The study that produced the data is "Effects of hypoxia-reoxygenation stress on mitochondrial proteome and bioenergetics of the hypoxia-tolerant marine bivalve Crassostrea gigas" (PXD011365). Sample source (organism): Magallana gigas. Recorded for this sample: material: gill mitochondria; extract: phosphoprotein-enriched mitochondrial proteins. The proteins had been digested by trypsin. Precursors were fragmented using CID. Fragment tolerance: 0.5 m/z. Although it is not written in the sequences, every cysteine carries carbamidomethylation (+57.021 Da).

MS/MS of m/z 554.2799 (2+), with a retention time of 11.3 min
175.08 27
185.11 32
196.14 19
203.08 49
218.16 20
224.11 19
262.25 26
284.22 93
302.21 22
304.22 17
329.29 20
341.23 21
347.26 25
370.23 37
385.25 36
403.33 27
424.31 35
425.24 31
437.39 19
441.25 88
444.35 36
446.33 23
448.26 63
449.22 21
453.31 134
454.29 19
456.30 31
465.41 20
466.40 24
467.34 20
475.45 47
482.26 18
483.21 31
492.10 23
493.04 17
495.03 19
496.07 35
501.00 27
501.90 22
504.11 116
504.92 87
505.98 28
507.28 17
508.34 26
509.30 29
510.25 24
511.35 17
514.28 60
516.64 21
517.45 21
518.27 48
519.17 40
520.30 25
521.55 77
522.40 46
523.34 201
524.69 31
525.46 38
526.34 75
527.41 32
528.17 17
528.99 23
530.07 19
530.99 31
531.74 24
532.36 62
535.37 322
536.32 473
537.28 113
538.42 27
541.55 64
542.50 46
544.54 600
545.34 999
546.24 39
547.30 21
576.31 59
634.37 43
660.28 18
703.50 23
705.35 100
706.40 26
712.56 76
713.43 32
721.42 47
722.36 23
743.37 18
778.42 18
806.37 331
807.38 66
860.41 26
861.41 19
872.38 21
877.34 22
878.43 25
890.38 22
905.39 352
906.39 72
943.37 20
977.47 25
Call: TTVTEQTEAK (confidence 0.99)
Chemical formula: C45H78N12O20; Matched intensity: 42%; Bond coverage: 8 of 9; From protein: Chitin-binding type-2 domain-containing protein (A0A8W8MLE9); Position in protein: 146-155; Taxon: Magallana gigas; Order taken from the database: A9-K10
Fragment annotation:
* 175.08 = a2
* 185.11 = b2-H2O
* 203.08 = b2
* 218.16 = y2
* 284.22 = b3-H2O
* 302.21 = b3
* 347.26 = y3
* 385.25 = b4-H2O
* 448.26 = y4
* 449.22 = y4 isotope
* 453.31 = y8++
* 504.11 = y9++
* 514.28 = b5-H2O
* 532.36 = b5
* 545.34 = prec-H2O++
* 576.31 = y5
* 660.28 = b6
* 705.35 = y6
* 706.40 = y6 isotope
* 743.37 = b7-H2O
* 806.37 = y7
* 807.38 = y7 isotope
* 872.38 = b8-H2O
* 890.38 = b8
* 905.39 = y8
* 906.39 = y8 isotope